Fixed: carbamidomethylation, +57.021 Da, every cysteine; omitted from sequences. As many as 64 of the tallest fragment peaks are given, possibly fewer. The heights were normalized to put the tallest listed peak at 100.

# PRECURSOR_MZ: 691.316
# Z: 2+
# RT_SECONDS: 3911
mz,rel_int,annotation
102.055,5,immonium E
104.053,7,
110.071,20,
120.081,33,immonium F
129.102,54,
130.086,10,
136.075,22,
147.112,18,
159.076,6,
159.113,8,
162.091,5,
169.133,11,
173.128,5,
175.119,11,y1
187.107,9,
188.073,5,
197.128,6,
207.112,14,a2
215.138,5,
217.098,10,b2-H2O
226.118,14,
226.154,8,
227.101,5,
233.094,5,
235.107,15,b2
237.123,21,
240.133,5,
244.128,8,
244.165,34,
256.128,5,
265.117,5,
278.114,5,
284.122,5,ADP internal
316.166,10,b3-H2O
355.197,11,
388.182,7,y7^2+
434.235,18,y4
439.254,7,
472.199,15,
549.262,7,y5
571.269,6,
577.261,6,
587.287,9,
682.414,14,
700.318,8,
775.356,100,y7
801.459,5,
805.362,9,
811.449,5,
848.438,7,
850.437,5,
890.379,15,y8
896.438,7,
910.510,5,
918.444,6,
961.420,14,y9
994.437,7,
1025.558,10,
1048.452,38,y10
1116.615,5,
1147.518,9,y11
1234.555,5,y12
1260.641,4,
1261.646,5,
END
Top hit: FSVSADPEDATSR [0.99]
Chemical formula: C57H88N16O24
Explained intensity: 41%
Bond coverage: 9 of 12
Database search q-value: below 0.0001
Source protein: Sperm flagellar protein 2 (MEDL_24799, A0A8S3S1H1)
Location: 1794-1806
Precursor neutral mass: 1380.617 Da

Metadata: This sample is of Mytilus edulis origin. Sample details: material: digestive gland mitochondria; extract: phosphoprotein enrichment; treatment: hypoxia-reoxygenation (10 min anoxia, 15 min reoxygenation). Digestion enzyme: trypsin. Instrument of acquisition: Q Exactive.